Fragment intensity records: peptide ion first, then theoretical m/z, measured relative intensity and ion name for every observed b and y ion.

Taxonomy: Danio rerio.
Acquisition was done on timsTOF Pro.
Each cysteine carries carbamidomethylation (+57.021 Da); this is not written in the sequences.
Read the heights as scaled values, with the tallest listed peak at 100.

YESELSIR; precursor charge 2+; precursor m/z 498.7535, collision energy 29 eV
288.203 | 14.4 y2
293.113 | 34.8 b2
375.235 | 73.5 y3
380.145 | 8.3 b3
488.319 | 57.6 y4
509.188 | 31.8 b4
617.362 | 52.3 y5
704.394 | 100.0 y6
833.436 | 59.1 y7

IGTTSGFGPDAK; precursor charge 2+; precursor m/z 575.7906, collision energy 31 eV
218.150 | 28.7 y2
272.160 | 42.1 b3
333.177 | 27.5 y3
373.208 | 14.6 b4
430.230 | 44.4 y4
487.251 | 26.9 y5
517.262 | 33.3 b6
634.320 | 22.2 y6
664.330 | 24.0 b7
691.341 | 24.6 y7
721.352 | 22.2 b8
778.373 | 100.0 y8
879.421 | 33.3 y9
933.431 | 23.4 b10
980.468 | 25.1 y10
1037.490 | 51.5 y11

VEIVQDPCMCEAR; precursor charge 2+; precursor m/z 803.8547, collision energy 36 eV
229.118 | 41.5 b2
246.156 | 50.6 y2
342.202 | 100.0 b3
375.199 | 35.4 y3
441.271 | 39.0 b4
535.229 | 14.6 y4
569.329 | 35.4 b5
666.270 | 16.5 y5
684.356 | 42.7 b6
781.409 | 33.5 b7
826.300 | 31.7 y6
923.353 | 59.1 y7
941.440 | 14.6 b8
1038.380 | 51.8 y8
1072.480 | 29.3 b9
1166.439 | 43.3 y9
1265.507 | 32.9 y10
1378.591 | 14.6 y11
1432.591 | 9.1 b12

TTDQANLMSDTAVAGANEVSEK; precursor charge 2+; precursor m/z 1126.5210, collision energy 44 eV
276.155 | 43.5 y2
363.187 | 100.0 y3
446.188 | 40.0 b4
462.256 | 64.4 y4
517.225 | 38.3 b5
591.298 | 21.7 y5
631.268 | 16.5 b6
705.341 | 20.0 y6
744.352 | 7.8 b7
776.378 | 9.6 y7
833.400 | 33.9 y8
875.393 | 20.0 b8
904.437 | 17.4 y9
962.425 | 37.4 b9
1003.505 | 21.7 y10
1074.543 | 16.5 y11
1077.452 | 20.9 b10
1178.499 | 7.8 b11
1290.617 | 7.8 y13
1377.649 | 27.0 y14
1419.642 | 7.8 b14
1508.690 | 11.3 y15

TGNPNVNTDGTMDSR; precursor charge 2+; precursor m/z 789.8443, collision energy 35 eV
262.151 | 68.0 y2
273.119 | 53.3 b3
370.172 | 100.0 b4
377.178 | 25.3 y3
484.215 | 13.3 b5
508.218 | 53.3 y4
583.283 | 49.3 b6
666.288 | 50.7 y6
697.326 | 14.7 b7
781.315 | 60.0 y7
798.374 | 40.0 b8
882.362 | 64.0 y8
913.401 | 54.7 b9
996.405 | 61.3 y9
1095.474 | 40.0 y10
1209.516 | 12.0 y11